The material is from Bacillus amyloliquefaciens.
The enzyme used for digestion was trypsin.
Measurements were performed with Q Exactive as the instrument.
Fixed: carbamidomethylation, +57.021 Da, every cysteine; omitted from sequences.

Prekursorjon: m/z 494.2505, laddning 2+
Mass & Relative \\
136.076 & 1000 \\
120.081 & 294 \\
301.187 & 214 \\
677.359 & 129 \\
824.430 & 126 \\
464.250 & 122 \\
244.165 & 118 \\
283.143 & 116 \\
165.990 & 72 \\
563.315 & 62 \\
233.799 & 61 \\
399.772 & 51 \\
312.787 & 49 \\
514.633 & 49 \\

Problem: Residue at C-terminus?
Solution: K = lysine.

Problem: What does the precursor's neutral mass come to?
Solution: The calculation (m/z − 1.00728) × 2 returns 986.486 Da.

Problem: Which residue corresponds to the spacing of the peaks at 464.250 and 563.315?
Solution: The gap comes to 99.065. The residue that fits is valine (V), residue mass 99.068.

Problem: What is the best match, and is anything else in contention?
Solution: YFNVYGPK, probability 99%

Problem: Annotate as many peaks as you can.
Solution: {"120.081": "imm F", "136.076": "imm Y", "244.165": "y2+", "283.143": "a2+", "301.187": "y3+", "464.250": "y4+", "563.315": "y5+", "677.359": "y6+", "824.430": "y7+"}

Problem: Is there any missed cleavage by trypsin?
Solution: No site was missed.